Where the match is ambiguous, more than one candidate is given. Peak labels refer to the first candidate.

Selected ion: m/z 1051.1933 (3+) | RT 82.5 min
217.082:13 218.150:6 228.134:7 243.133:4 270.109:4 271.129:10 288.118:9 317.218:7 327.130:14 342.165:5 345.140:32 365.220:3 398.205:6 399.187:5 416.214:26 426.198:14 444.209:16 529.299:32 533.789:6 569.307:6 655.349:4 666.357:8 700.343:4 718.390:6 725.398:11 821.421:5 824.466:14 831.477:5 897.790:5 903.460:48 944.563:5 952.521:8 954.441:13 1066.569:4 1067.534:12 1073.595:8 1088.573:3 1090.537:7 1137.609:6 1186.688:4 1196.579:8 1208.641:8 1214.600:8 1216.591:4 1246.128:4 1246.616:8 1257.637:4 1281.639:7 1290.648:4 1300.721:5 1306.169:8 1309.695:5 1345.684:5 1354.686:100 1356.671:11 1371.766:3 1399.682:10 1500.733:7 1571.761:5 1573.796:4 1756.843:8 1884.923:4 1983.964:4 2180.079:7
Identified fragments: 1354.686 -> y26++; 529.299 -> y5+; 345.140 -> b4+; 416.214 -> a5+; 444.209 -> b5+; 327.130 -> b4-H2O+; 426.198 -> b5-H2O+; 954.441 -> y8+; 217.082 -> b2+; 1067.534 -> y9+; 1399.682 -> y12+; 288.118 -> b3+; 666.357 -> y6+; 1756.843 -> y17+; 1214.600 -> y10+; 1196.579 -> y10-H2O+; 1306.169 -> y25++; 317.218 -> y3+; 1090.537 -> y21-NH3++; 228.134 -> int VQ; 1500.733 -> y13+; 218.150 -> y2+; 1345.684 -> y26-H2O++; 1571.761 -> y14+; 270.109 -> b3-H2O+; 1983.964 -> y19+; 700.343 -> y12++; 1257.637 -> y24++; 365.220 -> int PPGL
First choice: SEAGVPPGLFNVVQGGAATGQFLC[+57.0215]QHPDVAK
Posterior probability: 99%
Next best: none close
PTMs: carbamidomethylation on C24
Theoretical neutral mass: 3150.5557 Da
Share of listed intensity explained: 61%
Backbone bonds with an ion: 18 of 30
Protein: 4-trimethylaminobutyraldehyde dehydrogenase (ALDH9A1, P49189)
Location: 197-227
Residues whose order the peaks leave open: S1-E2, G8-V12, V13-Q14, G15-A17, G20-Q21, C24-Q25, P27-D28, A30-K31

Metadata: This sample is of Homo sapiens origin. Frag. method: HCD.